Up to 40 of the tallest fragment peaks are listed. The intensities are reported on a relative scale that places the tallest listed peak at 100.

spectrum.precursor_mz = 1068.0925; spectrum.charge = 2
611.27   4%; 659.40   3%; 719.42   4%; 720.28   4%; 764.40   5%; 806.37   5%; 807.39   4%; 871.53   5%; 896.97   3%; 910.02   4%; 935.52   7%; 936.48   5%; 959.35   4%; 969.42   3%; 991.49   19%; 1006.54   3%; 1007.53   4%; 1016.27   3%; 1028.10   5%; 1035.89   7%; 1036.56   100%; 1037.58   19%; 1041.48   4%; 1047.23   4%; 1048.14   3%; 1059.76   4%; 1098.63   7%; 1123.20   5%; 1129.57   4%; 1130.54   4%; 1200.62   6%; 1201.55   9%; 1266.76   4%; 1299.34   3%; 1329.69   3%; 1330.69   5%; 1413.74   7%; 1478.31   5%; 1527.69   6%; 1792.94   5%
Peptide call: [TMT6plex]-NPFMSPLLAPDSM[Oxidation]LK[TMT6plex]
Match confidence: 0.90
Modified residues: a TMT 6/10/11-plex tag on the N-terminus, oxidation on M13 and a TMT 6/10/11-plex tag on K15; Theoretical neutral mass: 2134.1572 Da; Matched intensity: 12%; Bond coverage: 4 of 14; Protein: Hormone-sensitive lipase (Lipe, P54310); Location: 667-681; Measured neutral mass: 2134.170 Da; Stretches of unproven order: N1-M4, P6-L8, P10-K15
Identified fragments: 935.52 (y(6)+), 1200.62 (b(9)+), 806.37 (b(5)+), 936.48 (y(6)+ 13C), 1129.57 (b(8)+), 719.42 (b(4)+), 1329.69 (y(10)+), 1006.54 (y(7)+)

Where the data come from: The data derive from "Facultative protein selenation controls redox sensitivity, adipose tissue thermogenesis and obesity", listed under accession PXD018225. The sample derives from Mus musculus. The protease here was trypsin. For these measurements the instrument was LTQ Orbitrap Velos and fragmentation was done by CID. Fragment masses are of low resolution, good to about 0.5 m/z.